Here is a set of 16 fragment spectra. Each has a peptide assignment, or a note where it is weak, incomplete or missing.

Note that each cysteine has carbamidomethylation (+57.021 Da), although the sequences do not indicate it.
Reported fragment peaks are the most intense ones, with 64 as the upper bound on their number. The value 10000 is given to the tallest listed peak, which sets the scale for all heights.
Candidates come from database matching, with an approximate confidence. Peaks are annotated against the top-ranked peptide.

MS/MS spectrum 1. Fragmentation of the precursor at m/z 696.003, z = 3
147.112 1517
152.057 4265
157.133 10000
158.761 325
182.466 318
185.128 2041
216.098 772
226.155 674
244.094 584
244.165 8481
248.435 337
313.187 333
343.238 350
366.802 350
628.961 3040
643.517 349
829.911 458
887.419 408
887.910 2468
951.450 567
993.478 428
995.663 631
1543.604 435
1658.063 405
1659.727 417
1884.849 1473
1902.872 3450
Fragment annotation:
* 147.112 = y1
* 157.133 = a2
* 185.128 = b2
* 216.098 = int SQ
* 226.155 = y2-H2O
* 244.094 = int QD
* 244.165 = y2
* 313.187 = b3
* 343.238 = y3
* 829.911 = y14^2
* 887.419 = y15^2
* 951.450 = y16^2
* 1884.849 = y16-NH3
Candidate: AIQDDEDRIDDELSQVPK
P(correct): 0.90

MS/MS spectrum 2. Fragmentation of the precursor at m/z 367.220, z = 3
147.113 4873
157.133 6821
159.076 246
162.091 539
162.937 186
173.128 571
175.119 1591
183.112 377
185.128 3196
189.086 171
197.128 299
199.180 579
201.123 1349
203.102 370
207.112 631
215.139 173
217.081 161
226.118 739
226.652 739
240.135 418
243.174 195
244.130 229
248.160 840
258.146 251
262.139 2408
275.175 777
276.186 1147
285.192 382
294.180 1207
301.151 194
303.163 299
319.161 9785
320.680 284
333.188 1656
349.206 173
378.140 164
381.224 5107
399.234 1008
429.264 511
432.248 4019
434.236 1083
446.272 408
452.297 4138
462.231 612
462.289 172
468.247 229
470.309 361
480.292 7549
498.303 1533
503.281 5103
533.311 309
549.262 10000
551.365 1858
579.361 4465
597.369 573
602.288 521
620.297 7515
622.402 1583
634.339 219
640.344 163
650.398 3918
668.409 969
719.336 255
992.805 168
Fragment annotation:
* 147.113 = y1
* 157.133 = int AI-CO
* 185.128 = int AI
* 215.139 = a2
* 244.130 = y2-H2O
* 262.139 = y2
* 301.151 = y3-H2O
* 319.161 = y3
* 381.224 = b3-H2O
* 399.234 = b3
* 429.264 = y8^2
* 432.248 = y4
* 470.309 = a4
* 480.292 = b4-H2O
* 498.303 = b4
* 503.281 = y5
* 579.361 = b5-H2O
* 597.369 = b5
* 650.398 = b6-H2O
* 668.409 = b6
Candidate: EIRVVAIGDK
P(correct): 0.99

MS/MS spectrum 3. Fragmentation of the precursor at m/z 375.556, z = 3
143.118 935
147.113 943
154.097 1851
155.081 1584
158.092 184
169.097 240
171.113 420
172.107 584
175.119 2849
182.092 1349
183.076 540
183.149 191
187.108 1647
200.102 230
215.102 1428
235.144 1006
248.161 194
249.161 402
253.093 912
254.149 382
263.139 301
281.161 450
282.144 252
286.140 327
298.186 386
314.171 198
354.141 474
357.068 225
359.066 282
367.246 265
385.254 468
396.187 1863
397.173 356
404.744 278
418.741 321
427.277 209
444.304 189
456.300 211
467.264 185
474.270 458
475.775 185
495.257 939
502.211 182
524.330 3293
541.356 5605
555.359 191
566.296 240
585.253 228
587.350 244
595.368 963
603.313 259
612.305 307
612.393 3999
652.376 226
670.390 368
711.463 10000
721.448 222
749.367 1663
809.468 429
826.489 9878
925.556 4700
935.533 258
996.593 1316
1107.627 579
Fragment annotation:
* 143.118 = int AV-CO
* 158.092 = y1-NH3
* 169.097 = int AP
* 171.113 = int AV
* 172.107 = a2
* 175.119 = y1
* 182.092 = b2-H2O
* 183.076 = b2-NH3
* 187.108 = int VD-CO
* 200.102 = b2
* 215.102 = int VD
* 281.161 = b3-H2O
* 282.144 = b3-NH3
* 286.140 = int AVD
* 298.186 = y5-NH3^2
* 314.171 = int VDV
* 367.246 = int PLR
* 396.187 = b4-H2O
* 397.173 = b4-NH3
* 404.744 = y7-H2O^2
* 427.277 = y3-NH3
* 444.304 = y3
* 467.264 = b9-NH3^2
* 475.775 = b9^2
* 495.257 = b5-H2O
* 524.330 = y4-NH3
* 541.356 = y4
* 566.296 = b6-H2O
* 595.368 = y5-NH3
* 612.393 = y5
* 711.463 = y6
* 809.468 = y7-NH3
* 826.489 = y7
* 925.556 = y8
* 996.593 = y9
Candidate: QAVDVAPLRR
P(correct): 0.99

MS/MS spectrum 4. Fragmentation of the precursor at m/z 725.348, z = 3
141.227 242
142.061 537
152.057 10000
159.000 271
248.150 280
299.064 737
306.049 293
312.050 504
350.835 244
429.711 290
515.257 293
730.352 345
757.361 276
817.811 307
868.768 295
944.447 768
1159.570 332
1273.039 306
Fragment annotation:
* 515.257 = y4
* 730.352 = y6
* 757.361 = b8
* 944.447 = y8
Candidate: GHAYAVSAVCTIDVTNPNER
P(correct): 0.60

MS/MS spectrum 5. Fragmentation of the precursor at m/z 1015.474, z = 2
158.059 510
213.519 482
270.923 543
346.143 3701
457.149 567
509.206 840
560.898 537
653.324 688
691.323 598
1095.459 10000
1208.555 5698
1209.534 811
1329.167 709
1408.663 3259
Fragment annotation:
* 346.143 = b3
* 509.206 = b4
* 653.324 = y5
* 1095.459 = y9
* 1208.555 = y10
* 1408.663 = y12
Candidate: DVMYITVIPDDDDIYSR
P(correct): 0.90

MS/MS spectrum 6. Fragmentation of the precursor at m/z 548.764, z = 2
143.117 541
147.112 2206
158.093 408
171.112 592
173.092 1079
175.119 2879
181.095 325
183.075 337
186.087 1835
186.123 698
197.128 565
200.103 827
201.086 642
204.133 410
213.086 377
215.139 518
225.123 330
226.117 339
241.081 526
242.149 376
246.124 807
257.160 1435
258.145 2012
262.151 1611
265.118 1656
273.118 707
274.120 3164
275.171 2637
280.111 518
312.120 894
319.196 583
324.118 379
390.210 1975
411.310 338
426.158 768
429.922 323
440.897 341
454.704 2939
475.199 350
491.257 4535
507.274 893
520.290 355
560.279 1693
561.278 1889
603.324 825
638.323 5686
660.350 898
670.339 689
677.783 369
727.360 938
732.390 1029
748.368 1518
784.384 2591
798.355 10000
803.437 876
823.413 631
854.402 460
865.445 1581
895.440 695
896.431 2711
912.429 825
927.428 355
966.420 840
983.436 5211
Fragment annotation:
* 143.117 = a2
* 158.093 = y1-NH3
* 171.112 = b2
* 175.119 = y1
* 186.087 = int GQ
* 262.151 = y2
* 390.210 = y3
* 454.704 = y7-H2O^2
* 491.257 = y4
* 638.323 = y5
* 798.355 = y6
* 983.436 = y8
Candidate: LGQCFTQSR
P(correct): 0.99

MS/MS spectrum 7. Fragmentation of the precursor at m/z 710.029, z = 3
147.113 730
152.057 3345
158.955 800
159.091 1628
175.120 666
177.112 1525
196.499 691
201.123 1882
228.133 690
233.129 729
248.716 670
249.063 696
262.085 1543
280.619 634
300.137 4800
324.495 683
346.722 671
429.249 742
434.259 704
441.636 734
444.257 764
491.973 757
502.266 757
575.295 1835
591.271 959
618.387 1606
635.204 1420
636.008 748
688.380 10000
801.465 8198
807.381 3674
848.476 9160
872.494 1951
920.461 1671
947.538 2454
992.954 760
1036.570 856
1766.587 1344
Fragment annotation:
* 147.113 = y1
* 434.259 = y4
* 591.271 = b11^2
* 618.387 = y6
* 807.381 = b8
* 848.476 = y8
* 920.461 = b9
* 947.538 = y9
Candidate: ADAAHPPFINM(ox)VTEAISSIK
P(correct): 0.90

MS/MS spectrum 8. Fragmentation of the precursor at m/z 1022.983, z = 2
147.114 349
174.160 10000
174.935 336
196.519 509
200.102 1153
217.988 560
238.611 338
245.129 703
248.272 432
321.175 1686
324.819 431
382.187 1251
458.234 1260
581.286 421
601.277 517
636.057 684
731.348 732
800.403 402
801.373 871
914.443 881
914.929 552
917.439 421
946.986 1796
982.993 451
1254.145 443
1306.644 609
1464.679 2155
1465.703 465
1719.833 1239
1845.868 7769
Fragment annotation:
* 147.114 = y1
* 200.102 = b2
* 245.129 = int PF
* 321.175 = y3
* 382.187 = int PFH
* 458.234 = y4
* 581.286 = b5
* 731.348 = y6
* 801.373 = y13^2
* 914.443 = y15-H2O^2
* 914.929 = y15-NH3^2
* 917.439 = y7
* 1306.644 = y10
* 1464.679 = y12
* 1845.868 = y15
Candidate: AQPFHGTFLEWSWHSSK
P(correct): 0.99

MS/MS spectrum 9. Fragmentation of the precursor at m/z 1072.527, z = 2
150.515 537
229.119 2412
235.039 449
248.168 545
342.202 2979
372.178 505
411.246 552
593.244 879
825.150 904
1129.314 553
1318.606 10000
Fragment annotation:
* 229.119 = b2
* 342.202 = b3
* 372.178 = int IEE
* 593.244 = y5
* 1318.606 = y12
Candidate: VELIEELPSDALEISEDDK
P(correct): 0.60

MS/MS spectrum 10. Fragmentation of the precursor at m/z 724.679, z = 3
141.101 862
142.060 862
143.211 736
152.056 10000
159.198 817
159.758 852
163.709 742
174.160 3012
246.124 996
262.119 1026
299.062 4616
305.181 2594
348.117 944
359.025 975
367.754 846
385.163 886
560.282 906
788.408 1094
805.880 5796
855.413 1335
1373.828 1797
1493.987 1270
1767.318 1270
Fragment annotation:
* 262.119 = b2
* 305.181 = y3
* 805.880 = y14^2
* 855.413 = y15^2
Candidate: FNNSVISIDRNDDYDVTGK
P(correct): 0.60

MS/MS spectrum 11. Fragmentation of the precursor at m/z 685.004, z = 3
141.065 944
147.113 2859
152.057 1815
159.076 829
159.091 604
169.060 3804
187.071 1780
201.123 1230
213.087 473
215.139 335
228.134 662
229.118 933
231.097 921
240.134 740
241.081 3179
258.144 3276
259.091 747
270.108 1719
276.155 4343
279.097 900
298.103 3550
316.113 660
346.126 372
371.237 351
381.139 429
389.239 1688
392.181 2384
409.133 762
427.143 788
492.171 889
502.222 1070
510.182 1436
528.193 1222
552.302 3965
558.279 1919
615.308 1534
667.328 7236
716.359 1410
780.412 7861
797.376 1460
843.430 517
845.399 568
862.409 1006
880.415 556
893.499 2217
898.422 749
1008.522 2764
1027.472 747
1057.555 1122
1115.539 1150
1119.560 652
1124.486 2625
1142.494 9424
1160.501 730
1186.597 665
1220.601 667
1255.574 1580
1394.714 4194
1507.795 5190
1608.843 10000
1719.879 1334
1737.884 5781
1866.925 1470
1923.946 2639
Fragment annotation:
* 147.113 = y1
* 159.076 = a2
* 169.060 = b2-H2O
* 187.071 = b2
* 201.123 = int DI-CO
* 213.087 = int ET-H2O
* 215.139 = int TL
* 229.118 = int DI
* 231.097 = int ET
* 241.081 = int EE-H2O
* 258.144 = y2-H2O
* 259.091 = int EE
* 276.155 = y2
* 279.097 = int DY
* 298.103 = b3-H2O
* 316.113 = b3
* 346.126 = int TED
* 371.237 = int TLR
* 389.239 = y3
* 392.181 = int LDY
* 427.143 = b4-H2O
* 502.222 = int RTED
* 528.193 = b5-H2O
* 552.302 = y4
* 667.328 = y5
* 780.412 = y6
* 797.376 = b7-H2O
* 880.415 = b15-H2O^2
* 893.499 = y7
* 898.422 = b8-H2O
* 1008.522 = y8
* 1027.472 = b9-H2O
* 1119.560 = y9-H2O
* 1142.494 = b10-H2O
* 1160.501 = b10
* 1220.601 = y10-H2O
* 1255.574 = b11-H2O
* 1394.714 = y11
* 1507.795 = y12
* 1608.843 = y13
* 1719.879 = y14-H2O
* 1737.884 = y14
* 1866.925 = y15
* 1923.946 = y16
Candidate: EGEETLRTEDILDYIEK
P(correct): 0.99

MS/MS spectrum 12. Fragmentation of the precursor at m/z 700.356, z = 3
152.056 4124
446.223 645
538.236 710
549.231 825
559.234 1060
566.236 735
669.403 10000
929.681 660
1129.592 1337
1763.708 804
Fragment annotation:
* 559.234 = b6
* 669.403 = y6
* 1129.592 = y10
Candidate: DAGSDLVAQIMSNQPNLGLR
P(correct): 0.60

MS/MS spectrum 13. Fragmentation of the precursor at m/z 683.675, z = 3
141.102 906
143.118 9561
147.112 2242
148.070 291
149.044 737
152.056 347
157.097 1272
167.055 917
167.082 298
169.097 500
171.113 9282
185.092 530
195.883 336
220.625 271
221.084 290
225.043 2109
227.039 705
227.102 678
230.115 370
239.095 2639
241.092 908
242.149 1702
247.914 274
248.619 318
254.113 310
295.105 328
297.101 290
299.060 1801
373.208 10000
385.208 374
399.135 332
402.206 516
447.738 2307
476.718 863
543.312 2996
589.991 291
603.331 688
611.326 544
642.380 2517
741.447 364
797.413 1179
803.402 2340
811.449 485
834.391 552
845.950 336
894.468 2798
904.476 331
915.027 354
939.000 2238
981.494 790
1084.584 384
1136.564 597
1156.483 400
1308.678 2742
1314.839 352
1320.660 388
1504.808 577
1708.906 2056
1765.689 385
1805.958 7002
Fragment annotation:
* 147.112 = y1
* 230.115 = b2
* 447.738 = y8^2
* 797.413 = y7
* 894.468 = y8
* 981.494 = y9
Candidate: TQIAGFMYGVSPPDNPQVK
P(correct): 0.90

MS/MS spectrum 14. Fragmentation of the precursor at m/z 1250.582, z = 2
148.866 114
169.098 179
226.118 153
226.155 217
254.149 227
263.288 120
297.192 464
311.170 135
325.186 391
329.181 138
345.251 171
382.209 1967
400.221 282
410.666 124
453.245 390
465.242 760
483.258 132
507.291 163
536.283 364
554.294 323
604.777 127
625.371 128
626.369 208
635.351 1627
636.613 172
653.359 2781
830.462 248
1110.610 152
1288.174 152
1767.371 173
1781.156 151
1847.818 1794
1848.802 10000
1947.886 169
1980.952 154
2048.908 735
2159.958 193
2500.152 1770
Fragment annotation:
* 169.098 = b2
* 226.118 = b3
* 254.149 = int PGV
* 297.192 = a4
* 311.170 = int VQT-H2O
* 325.186 = b4
* 329.181 = int VQT
* 345.251 = y3
* 382.209 = int PGVQ
* 453.245 = b5
* 483.258 = int PGVQT
* 536.283 = b6-H2O
* 554.294 = b6
* 625.371 = a7
* 635.351 = b7-H2O
* 653.359 = b7
* 830.462 = y7
* 1847.818 = y16
* 2500.152 = precursor
Candidate: APGVQTVPSSDEEEEDDELQVVK
P(correct): 0.90

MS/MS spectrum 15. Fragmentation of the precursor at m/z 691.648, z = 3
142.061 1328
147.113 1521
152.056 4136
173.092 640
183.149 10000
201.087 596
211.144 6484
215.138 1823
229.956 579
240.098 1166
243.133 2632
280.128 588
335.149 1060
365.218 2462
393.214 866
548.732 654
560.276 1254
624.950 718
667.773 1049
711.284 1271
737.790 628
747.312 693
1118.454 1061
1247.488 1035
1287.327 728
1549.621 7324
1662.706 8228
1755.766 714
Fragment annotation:
* 147.113 = y1
* 173.092 = a2
* 183.149 = int PI-CO
* 201.087 = b2
* 211.144 = int PI
* 280.128 = b3-H2O
* 393.214 = b4-H2O
* 624.950 = y18^3
* 667.773 = y12^2
* 711.284 = y13^2
* 737.790 = y14-H2O^2
* 1118.454 = y10
* 1247.488 = y11
* 1549.621 = y15
* 1662.706 = y16
Candidate: EAPIIGASSESEDDHADTTK
P(correct): 0.90

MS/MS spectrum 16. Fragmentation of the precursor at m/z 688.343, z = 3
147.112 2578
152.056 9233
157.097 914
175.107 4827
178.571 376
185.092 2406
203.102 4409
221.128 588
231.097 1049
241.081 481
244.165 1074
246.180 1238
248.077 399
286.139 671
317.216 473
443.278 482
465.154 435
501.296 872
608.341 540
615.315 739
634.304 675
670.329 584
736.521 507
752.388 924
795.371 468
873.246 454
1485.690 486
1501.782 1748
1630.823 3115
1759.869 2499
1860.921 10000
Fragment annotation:
* 147.112 = y1
* 175.107 = a2
* 185.092 = b2-H2O
* 203.102 = b2
* 231.097 = int TE
* 244.165 = y5^2
* 246.180 = y2
* 286.139 = b3-H2O
* 317.216 = y3
* 443.278 = y8^2
* 1501.782 = y14
* 1630.823 = y15
* 1759.869 = y16
* 1860.921 = y17
Candidate: TTTEESAEVDDRELVAAVK
P(correct): 0.99

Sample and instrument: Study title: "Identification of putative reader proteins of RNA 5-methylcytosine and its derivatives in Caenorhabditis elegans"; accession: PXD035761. Species sampled: Caenorhabditis elegans. Cleavage enzyme: trypsin. Data were collected on Q Exactive. Fragments with a clear isotope pattern were recalculated as singly charged ions.